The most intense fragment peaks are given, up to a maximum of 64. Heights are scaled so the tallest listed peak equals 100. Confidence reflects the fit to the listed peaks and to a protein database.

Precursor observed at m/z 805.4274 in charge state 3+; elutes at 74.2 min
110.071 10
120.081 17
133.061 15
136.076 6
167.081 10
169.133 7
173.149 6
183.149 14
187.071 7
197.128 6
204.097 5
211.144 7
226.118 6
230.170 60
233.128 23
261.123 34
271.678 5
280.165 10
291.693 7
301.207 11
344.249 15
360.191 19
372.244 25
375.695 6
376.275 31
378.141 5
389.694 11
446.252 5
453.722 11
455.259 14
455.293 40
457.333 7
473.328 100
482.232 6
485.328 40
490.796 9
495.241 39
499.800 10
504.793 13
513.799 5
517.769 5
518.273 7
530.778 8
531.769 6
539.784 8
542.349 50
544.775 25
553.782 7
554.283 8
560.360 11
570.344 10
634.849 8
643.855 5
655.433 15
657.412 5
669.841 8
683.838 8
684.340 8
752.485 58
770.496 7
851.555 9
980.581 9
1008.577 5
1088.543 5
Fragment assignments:
- 376.275: y1
- 473.328: y2
- 389.694: b4 2+
- 453.722: b5 2+
- 553.782: b7 2+
- 683.838: b9 2+
- 542.349: y3-H3PO4
- 271.678: y3-H3PO4 2+
- 655.433: y4-H3PO4
- 752.485: y5-H3PO4
- 851.555: y6-H3PO4
- 455.293: b2-H3PO4
- 455.259: b6-H3PO4 2+
- 495.241: b6-H2O 2+
- 1008.577: b7-H3PO4
- 1088.543: b7-H2O
- 504.793: b7-H3PO4 2+
- 544.775: b7-H2O 2+
- 634.849: b9-H3PO4 2+
- 169.133: internal VP-CO
- 183.149: internal PL-CO
- 197.128: internal VP
- 211.144: internal PL
- 226.118: internal PQ
- 233.128: internal PY-CO
- 261.123: internal PY
- 360.191: internal VPY
- 378.141: internal PLS(ph)
- 136.076: Y immonium
- 230.170: whole tag
- 554.283: b7 2+ isotope
- 684.340: b9 2+ isotope
Suggested sequence: (tmt)-RS(ph)PQQTVPYVVPLS(ph)PK(tmt)
P(correct): 99%
Modified residues: a TMT 6/10/11-plex tag on the N-terminus, phosphorylation on S2, phosphorylation on S14 and a TMT 6/10/11-plex tag on K16
Calculated monoisotopic mass: 2413.2577 Da
Intensity explained: 67%
Cleavages seen: 6 of 15
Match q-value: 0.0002
Organism: Homo sapiens
Residues the ladder does not order: R1-Q4, T6-V7, P8-Y9, V10-S14

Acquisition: Species: Homo sapiens. The study asks how pancreatic cancer cells adapt to pharmacologic inhibition of the amino acid transporter LAT1. MIA PaCa-2 cells were treated with the LAT1 inhibitor JPH203, and a second experiment combined it with the AKT inhibitor MK-2206. Each experiment is one TMT-multiplexed set: the phosphoproteomics set was enriched by IMAC and run as several fractions, and the combination set was run as two runs. Proteins were digested with trypsin. Data acquired on Q Exactive.